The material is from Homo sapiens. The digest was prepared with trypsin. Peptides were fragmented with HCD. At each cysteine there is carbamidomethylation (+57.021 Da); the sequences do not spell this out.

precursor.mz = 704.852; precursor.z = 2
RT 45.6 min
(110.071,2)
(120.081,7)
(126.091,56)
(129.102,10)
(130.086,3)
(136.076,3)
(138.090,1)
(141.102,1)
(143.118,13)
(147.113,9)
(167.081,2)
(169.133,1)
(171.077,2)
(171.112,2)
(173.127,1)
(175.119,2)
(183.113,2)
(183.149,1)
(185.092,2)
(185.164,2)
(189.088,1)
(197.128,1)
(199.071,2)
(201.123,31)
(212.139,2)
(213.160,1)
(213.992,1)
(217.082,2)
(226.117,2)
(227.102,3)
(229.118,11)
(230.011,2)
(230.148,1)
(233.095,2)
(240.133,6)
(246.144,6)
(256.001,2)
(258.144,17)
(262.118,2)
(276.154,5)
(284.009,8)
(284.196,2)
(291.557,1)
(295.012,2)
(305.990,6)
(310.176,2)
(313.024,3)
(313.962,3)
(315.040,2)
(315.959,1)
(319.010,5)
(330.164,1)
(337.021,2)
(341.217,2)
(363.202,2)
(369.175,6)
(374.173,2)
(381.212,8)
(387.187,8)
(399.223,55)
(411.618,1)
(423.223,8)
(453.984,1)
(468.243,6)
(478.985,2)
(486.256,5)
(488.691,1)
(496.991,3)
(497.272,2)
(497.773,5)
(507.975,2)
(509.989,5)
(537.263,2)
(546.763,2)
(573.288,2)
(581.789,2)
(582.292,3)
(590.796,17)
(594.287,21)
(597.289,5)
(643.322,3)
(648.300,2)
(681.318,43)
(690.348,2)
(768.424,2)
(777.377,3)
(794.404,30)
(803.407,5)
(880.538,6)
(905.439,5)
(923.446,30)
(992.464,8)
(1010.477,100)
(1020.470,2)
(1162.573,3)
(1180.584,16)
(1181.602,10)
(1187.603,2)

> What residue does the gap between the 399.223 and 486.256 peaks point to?
For a gap of 87.033, the match is serine (S), with residue mass 87.032.

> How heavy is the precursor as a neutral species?
That works out to 1407.689 Da: (m/z − 1.00728) × 2.

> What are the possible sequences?
DLK[+42.0106]SELSGNFEK [0.99]

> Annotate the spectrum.
y1 (147.113) | y2 (276.154) | y3 (423.223) | y4 (537.263) | y5 (594.287) | y6 (681.318) | y7 (794.404) | y8 (923.446) | y9 (1010.477) | y10 (1180.584) | y10++ (590.796) | b2 (229.118) | b3 (399.223) | b4 (486.256) | y1-H2O (129.102) | y1-NH3 (130.086) | y2-H2O (258.144) | y7-NH3 (777.377) | y8-H2O (905.439) | y9-H2O (992.464) | y10-H2O (1162.573) | y10-H2O++ (581.789) | b3-H2O (381.212) | b4-H2O (468.243) | b5-H2O (597.289) | a2 (201.123) | internal-SE-CO (189.088) | internal-SE-H2O (199.071) | internal-SE (217.082) | internal-NF (262.118) | internal-LK[+42.0106] (284.196) | internal-SEL (330.164) | internal-K[+42.0106]SE-H2O (369.175) | internal-K[+42.0106]SE (387.187) | Imm-F (120.081) | Imm-K(ac)-NH3 (126.091) | Imm-K(ac) (143.118) | y10-H2O++ M+1 (582.292)